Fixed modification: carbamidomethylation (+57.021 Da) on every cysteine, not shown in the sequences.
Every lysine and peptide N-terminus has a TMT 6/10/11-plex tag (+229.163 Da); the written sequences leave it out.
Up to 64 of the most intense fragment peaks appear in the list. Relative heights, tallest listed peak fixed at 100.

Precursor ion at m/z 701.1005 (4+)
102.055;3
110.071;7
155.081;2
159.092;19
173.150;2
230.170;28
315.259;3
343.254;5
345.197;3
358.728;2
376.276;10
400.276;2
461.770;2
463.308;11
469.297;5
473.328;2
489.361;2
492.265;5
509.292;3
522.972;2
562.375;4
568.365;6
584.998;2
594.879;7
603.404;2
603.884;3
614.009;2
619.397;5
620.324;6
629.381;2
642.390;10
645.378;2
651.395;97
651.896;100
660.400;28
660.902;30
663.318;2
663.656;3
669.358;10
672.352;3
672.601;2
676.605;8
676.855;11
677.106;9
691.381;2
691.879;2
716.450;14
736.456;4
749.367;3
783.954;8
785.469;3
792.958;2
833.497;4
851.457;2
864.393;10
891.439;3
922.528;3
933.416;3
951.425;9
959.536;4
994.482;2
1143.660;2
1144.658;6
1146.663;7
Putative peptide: DFQEDSWGETKHS(+79.97)PGVSK
P(correct): 0.99
Formula: C112[13C]12H189N27[15N]3O41P; Precursor error: +1.8 ppm; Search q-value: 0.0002; Precursor neutral mass: 2800.373 Da; Order not shown by the fragments: W7-K11, H12-S13
Peaks accounted for: [(102.055, "Imm-E"), (110.071, "Imm-H"), (159.092, "Imm-W"), (230.170, "tag ion"), (345.197, "b1"), (358.728, "y5(2+)"), (376.276, "y1"), (461.770, "y7-H3PO4(2+)"), (463.308, "y2"), (492.265, "b2"), (562.375, "y3"), (619.397, "y4"), (620.324, "b3"), (645.378, "int(GETK)"), (676.605, "p-H3PO4(4+)"), (676.855, "p-H3PO4(4+) isotope"), (677.106, "p-H3PO4(4+) 2nd isotope"), (716.450, "y5"), (749.367, "b4"), (783.954, "y11-H3PO4(2+)"), (785.469, "y6-H3PO4"), (864.393, "b5"), (891.439, "b11(2+)"), (922.528, "y7-H3PO4"), (933.416, "b6-H2O"), (951.425, "b6"), (994.482, "b13-H3PO4(2+)")]

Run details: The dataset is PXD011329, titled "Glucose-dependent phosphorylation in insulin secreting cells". Species of origin: Rattus norvegicus. Sample details: strain: INS-1E; material: cell lysate; medium: Krebs-Ringer bicarbonate HEPES buffer; extract: TiO2 phosphopeptide-enriched; multiplexed conditions: high glucose 16.7 mM and low glucose 2.5 mM at 5, 30 and 60 min. Peptides were produced with trypsin as the protease. Data acquired on LTQ Orbitrap Elite.